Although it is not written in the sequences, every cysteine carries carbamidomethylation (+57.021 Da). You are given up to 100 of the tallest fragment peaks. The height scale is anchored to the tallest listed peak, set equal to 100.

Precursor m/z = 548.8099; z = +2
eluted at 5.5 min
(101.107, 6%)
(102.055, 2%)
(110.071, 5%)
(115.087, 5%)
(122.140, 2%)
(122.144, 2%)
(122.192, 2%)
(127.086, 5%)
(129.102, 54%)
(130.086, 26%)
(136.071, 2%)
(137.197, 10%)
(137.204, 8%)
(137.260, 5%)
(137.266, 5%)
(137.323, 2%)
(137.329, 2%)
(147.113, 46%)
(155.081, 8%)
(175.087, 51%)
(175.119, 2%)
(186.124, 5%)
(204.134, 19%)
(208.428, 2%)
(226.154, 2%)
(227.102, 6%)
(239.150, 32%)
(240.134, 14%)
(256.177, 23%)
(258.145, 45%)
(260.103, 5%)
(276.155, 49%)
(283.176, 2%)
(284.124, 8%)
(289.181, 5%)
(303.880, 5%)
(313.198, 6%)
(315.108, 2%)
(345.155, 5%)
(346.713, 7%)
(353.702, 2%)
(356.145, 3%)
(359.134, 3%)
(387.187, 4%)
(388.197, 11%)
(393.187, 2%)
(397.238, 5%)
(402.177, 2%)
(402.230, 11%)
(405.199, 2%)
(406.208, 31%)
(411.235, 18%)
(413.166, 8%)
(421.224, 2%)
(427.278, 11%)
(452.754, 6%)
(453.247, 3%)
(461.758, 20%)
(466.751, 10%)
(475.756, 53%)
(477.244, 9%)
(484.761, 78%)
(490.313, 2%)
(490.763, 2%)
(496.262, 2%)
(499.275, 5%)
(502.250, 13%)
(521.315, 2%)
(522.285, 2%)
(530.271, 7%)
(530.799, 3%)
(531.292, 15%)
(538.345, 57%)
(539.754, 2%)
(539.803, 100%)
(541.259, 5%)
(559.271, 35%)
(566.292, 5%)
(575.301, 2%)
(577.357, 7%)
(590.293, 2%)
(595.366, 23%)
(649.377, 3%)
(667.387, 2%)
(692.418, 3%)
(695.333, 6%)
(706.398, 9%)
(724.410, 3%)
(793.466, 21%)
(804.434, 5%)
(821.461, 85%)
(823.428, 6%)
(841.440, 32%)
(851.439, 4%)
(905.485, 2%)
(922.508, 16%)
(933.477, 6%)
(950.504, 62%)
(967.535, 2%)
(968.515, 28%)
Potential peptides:
1. VRGPKGPEEK | high, 99%
Chemical formula: C47H81N15O15
Error: +1.4 ppm
Observed mass: 1095.605 Da
Peak assignments: {"y1": 147.113, "y2": 276.155, "y3": 405.199, "y4": 502.250, "y5": 559.271, "y8": 841.440, "y8^2": 421.224, "y9^2": 499.275, "b2": 256.177, "b3": 313.198, "b5": 538.345, "b6": 595.366, "b7": 692.418, "b7^2": 346.713, "b8": 821.461, "b8^2": 411.235, "b9": 950.504, "b9^2": 475.756, "y1-H2O": 129.102, "y1-NH3": 130.086, "y2-H2O": 258.145, "y3-H2O": 387.187, "y5-H2O": 541.259, "y8-H2O": 823.428, "y9-NH3^2": 490.763, "b2-NH3": 239.150, "b5-NH3": 521.315, "b6-H2O": 577.357, "b6-H2O^2": 289.181, "b8-NH3": 804.434, "b8-H2O^2": 402.230, "b9-NH3": 933.477, "b9-H2O^2": 466.751, "a8": 793.466, "a9": 922.508, "parent-H2O^2": 539.803, "internal-GP-CO": 127.086, "internal-GP": 155.081, "internal-KG": 186.124, "internal-PK": 226.154, "internal-PE": 227.102, "internal-GPK": 283.176, "internal-GPE": 284.124, "internal-PEE": 356.145, "internal-GPEE": 413.166, "imm. K": 101.107, "imm. E": 102.055}

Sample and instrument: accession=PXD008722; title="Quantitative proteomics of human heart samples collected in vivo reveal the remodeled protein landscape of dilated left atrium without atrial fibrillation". The sample is from Homo sapiens. Conditions of this sample: material: right atrium biopsy; clinical group: mitral valve regurgitation; fraction: 7. Digestion of the proteins employed trypsin. Mass spectrometer: Q Exactive. Fragmentation method: HCD.